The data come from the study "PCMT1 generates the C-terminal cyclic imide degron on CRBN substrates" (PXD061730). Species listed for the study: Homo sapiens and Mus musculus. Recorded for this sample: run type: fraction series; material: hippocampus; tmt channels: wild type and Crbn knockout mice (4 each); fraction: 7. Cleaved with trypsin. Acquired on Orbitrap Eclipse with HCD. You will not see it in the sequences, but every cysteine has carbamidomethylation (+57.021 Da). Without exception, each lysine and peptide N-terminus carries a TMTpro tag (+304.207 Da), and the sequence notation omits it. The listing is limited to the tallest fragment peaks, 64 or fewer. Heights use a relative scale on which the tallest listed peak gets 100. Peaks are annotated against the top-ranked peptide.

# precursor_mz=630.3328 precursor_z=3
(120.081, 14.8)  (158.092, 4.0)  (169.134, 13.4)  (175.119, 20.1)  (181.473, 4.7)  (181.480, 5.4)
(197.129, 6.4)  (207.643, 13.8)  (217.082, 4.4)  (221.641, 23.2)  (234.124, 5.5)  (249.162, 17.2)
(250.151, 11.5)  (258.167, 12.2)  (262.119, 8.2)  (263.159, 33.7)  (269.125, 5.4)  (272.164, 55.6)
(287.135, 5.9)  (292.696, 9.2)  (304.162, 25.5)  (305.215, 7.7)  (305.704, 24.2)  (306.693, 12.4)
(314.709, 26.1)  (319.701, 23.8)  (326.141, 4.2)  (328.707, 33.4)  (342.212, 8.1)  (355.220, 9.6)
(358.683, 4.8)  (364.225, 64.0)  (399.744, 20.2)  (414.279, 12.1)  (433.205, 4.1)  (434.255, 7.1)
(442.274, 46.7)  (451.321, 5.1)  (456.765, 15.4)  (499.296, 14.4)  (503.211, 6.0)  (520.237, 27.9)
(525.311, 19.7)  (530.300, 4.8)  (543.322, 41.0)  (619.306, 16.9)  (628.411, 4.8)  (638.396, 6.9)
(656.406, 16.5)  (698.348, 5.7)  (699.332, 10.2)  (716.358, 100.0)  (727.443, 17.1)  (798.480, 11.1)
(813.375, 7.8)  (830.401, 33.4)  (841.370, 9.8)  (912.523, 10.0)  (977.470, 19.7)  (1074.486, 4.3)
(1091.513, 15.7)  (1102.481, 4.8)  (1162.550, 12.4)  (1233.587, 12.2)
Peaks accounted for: imm F = 120.08, y1-NH3 = 158.09, internal-PV-CO = 169.13, y1 = 175.12, internal-PV = 197.13, internal-SE = 217.08, b1++ = 221.64, internal-NF-CO = 234.12, internal-NF = 262.12, b2-H2O++ = 263.16, b2++ = 272.16, y2-NH3 = 287.14, y2 = 304.16, cleaved tag = 305.22, b3-H2O++ = 319.70, b3++ = 328.71, b4-H2O++ = 355.22, y6++ = 358.68, b4++ = 364.23, b5++ = 399.74, a1 = 414.28, y3 = 433.21, b1 = 442.27, b6++ = 456.77, y4-NH3 = 503.21, y4 = 520.24, b2-H2O = 525.31, b7++ = 530.30, b2 = 543.32, y5 = 619.31, a3 = 628.41, b3-H2O = 638.40, b3 = 656.41, y6-H2O = 698.35, y6-NH3 = 699.33, y6 = 716.36, b4 = 727.44, b5 = 798.48, y7-NH3 = 813.38, y7 = 830.40, b6 = 912.52, y8 = 977.47, y9-NH3 = 1074.49, y9 = 1091.51, y10 = 1162.55, y11 = 1233.59
Best hit: HTLAANFNPVSEER (prob. 99%)
Elemental formula: C76[13C]7H130N22[15N]2O26; Monoisotopic mass: 1887.9764 Da; Error: +0.1 ppm; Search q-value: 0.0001; Protein match: Cation-dependent mannose-6-phosphate receptor (M6pr, P24668); Species: Mus musculus; Measured neutral mass: 1887.977 Da; Residues whose order the peaks leave open: none